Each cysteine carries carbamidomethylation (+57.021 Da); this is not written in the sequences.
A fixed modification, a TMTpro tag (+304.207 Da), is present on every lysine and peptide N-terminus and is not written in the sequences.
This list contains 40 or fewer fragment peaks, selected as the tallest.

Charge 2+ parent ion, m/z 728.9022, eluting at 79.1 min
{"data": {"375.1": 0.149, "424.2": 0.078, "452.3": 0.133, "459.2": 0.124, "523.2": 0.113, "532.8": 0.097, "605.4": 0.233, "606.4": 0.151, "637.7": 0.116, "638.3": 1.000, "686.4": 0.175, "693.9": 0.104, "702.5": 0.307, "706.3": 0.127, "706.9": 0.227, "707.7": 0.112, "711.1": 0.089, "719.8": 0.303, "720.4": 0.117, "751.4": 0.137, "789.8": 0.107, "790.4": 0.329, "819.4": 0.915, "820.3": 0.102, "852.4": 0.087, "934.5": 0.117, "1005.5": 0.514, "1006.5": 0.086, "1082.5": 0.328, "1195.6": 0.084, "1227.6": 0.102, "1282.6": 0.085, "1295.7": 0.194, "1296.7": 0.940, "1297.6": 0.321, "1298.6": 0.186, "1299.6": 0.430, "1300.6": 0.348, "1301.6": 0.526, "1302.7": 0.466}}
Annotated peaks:
375.1 y3 +LSR
605.4 y5 +TE
706.3 y6 +T
819.4 y7 +L
934.5 y8 +D
1005.5 y9 +A
452.3 b1 +F
523.2 b2 +A
638.3 b3 +D
751.4 b4 +L
852.4 b5 +T
1082.5 b7 +TE
1195.6 b8 +L
1282.6 b9 +S
424.2 a1
719.8 precursor-H2O²⁺
820.3 y7 13C
1006.5 y9 13C
Possible peptides:
- FADLTTELSR | confident
PTMs: only the fixed ones
Formula: C58[13C]7H106N14[15N]2O21
Theoretical neutral mass: 1455.7894 Da
Mass error: +0.3 ppm
Explained intensity: 45%
Backbone bonds with an ion: 8 of 9
Protein: Protein-export membrane protein SecD (KY5_0190c, A0A291Q132)
Location: 126-135
Protein's organism: Streptomyces formicae
Precursor neutral mass: 1455.790 Da

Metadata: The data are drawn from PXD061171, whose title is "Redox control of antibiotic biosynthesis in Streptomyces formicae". The specimen is from Streptomyces formicae. Experimental condition: material: whole-cell biomass; medium: SFM agar; time: 5 days growth. Proteolysis was carried out with trypsin. Instrument and fragmentation method: Orbitrap Eclipse, CID. Fragments were measured at unit resolution, so match them within 0.5 m/z.